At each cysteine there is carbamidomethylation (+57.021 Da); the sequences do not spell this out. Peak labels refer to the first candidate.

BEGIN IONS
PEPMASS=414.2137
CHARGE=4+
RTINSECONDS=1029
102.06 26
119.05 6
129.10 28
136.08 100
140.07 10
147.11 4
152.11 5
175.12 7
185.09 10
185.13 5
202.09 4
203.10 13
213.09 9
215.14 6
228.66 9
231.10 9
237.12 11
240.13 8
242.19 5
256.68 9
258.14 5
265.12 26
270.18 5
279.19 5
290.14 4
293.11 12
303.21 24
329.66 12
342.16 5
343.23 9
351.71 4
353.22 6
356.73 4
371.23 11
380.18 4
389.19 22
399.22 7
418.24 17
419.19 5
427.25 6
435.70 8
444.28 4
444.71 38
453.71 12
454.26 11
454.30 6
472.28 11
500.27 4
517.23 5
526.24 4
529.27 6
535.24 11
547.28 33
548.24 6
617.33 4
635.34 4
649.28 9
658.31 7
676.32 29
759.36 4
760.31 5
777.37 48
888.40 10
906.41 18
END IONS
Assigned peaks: 147.11: y1 | 303.21: y2 | 152.11: y2++ | 418.24: y3 | 547.28: y4 | 676.32: y5 | 777.37: y6 | 389.19: y6++ | 906.41: y7 | 453.71: y7++ | 535.24: y8++ | 242.19: b2 | 371.23: b3 | 129.10: y1-H2O | 529.27: y4-H2O | 658.31: y5-H2O | 329.66: y5-H2O++ | 759.36: y6-H2O | 380.18: y6-H2O++ | 888.40: y7-H2O | 444.71: y7-H2O++ | 526.24: y8-H2O++ | 353.22: b3-H2O | 343.23: a3 | 203.10: int(Q[+0.9840]T-CO) | 213.09: int(Q[+0.9840]T-H2O) | 215.14: int(LT) | 231.10: int(Q[+0.9840]T) | 237.12: int(TY-CO) | 240.13: int(KE-H2O) | 258.14: int(KE) | 265.12: int(TY) | 293.11: int(YQ[+0.9840]) | 472.28: int(KELT) | 102.06: Imm-E | 136.08: Imm-Y
Proposed sequence: IKELTYQ[+0.9840]TEEDRK
Conf.: 0.98
Lower-ranked matches: -
Formula: C71H116N18O27
Calculated monoisotopic mass: 1652.8257 Da
Precursor error: -0.0 ppm
Backbone bonds with an ion: 10 of 12
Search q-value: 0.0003
Source protein: Myosin-7 (MYH7, P12883)
Position in protein: 1847-1859
Organism: Homo sapiens
Neutral mass: 1652.826 Da

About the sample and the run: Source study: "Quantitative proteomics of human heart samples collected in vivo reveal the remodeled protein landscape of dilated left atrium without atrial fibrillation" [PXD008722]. Sample source (organism): Homo sapiens. Tissue homogenized, TCA precipitated, reduced/alkylated, Lys-C/trypsin in-solution digest, C18 SepPak desalting, high-pH reversed-phase prefractionation into 12 fractions; nano-LC C18 1 h gradient, Q Exactive HF, positive ESI, data-dependent Top12 HCD. Sample details: material: right atrium biopsy; clinical group: mitral valve regurgitation; fraction: 3. Enzyme used for proteolysis: trypsin. Precursor fragmentation: HCD.